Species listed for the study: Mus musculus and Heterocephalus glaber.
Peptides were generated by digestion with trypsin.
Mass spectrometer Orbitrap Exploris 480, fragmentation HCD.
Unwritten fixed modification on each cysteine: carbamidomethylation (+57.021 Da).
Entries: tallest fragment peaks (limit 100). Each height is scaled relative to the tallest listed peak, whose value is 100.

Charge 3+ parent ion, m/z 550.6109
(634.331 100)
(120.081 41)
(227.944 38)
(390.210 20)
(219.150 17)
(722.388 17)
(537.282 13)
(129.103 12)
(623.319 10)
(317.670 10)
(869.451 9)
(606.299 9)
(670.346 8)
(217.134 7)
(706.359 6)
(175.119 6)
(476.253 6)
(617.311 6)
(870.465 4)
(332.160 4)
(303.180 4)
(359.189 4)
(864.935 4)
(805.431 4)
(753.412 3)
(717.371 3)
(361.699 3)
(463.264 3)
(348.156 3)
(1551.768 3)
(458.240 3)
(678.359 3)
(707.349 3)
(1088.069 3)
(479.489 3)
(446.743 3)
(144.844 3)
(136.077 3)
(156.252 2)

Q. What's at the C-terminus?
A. Residue: arginine (R).

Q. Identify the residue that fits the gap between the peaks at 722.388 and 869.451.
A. A difference of 147.063 is observed; it matches phenylalanine (F), residue mass 147.068.

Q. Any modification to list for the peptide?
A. Yes, it has oxidation on M8.

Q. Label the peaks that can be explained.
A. 120.081 = Imm-F, 175.119 = y(1), 219.150 = a(2), 303.180 = y(3), 317.670 = y(6)^2, 332.160 = int(PFS), 348.156 = int(FEA), 361.699 = b(6)^2, 390.210 = y(4), 476.253 = int(KFEA), 537.282 = y(5), 617.311 = y(6)-NH3, 634.331 = y(6), 717.371 = y(7)-CH4SO, 722.388 = b(6), 869.451 = b(7)

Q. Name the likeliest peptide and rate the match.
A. FVKFEAFM(ox)PFSAGR, probability 0.99

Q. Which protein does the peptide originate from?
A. Cytochrome P450 (GW7_19456, G5BPR8, Heterocephalus glaber), residues 691 to 704 (shared; other genes: 1).